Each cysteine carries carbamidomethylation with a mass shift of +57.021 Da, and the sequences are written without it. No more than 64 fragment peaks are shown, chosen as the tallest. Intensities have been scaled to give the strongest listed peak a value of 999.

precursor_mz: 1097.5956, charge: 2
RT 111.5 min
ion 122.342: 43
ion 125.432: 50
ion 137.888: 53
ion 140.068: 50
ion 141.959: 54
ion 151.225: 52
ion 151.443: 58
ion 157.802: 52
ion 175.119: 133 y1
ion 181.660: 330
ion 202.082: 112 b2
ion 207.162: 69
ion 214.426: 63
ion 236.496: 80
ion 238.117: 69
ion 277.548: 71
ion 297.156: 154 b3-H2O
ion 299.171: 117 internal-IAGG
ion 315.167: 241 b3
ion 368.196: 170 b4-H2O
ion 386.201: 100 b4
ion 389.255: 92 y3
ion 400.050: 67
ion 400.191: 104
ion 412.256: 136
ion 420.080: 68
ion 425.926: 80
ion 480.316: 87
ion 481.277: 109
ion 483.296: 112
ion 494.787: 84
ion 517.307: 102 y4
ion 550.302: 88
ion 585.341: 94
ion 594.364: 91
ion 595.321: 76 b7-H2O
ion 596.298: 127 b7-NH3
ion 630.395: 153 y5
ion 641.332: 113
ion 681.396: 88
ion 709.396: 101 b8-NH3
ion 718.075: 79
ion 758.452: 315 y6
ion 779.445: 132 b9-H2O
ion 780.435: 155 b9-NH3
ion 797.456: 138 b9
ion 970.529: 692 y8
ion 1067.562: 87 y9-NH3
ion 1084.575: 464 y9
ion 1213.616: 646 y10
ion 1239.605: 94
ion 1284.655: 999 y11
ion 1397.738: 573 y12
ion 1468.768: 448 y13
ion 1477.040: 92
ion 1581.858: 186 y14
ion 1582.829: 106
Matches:
#1 NSIAGGLLALAENPDQLQTLR - 0.99
Mods: none; Formula: C94H160N28O32; Monoisotopic mass: 2193.1753 Da; Mass error: +0.6 ppm; Bond coverage: 15 of 20; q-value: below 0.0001; Protein: Putative cytochrome P450 126 (cyp126, P9WPN9); Species: Mycobacterium tuberculosis; Residues whose order the peaks leave open: N1-S2, G5-L7, P14-D15, T19-L20

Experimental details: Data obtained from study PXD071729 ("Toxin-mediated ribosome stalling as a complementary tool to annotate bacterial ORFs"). Biological source: Mycobacterium tuberculosis H37Rv. The enzyme used for digestion was trypsin. MS instrument: Orbitrap Eclipse.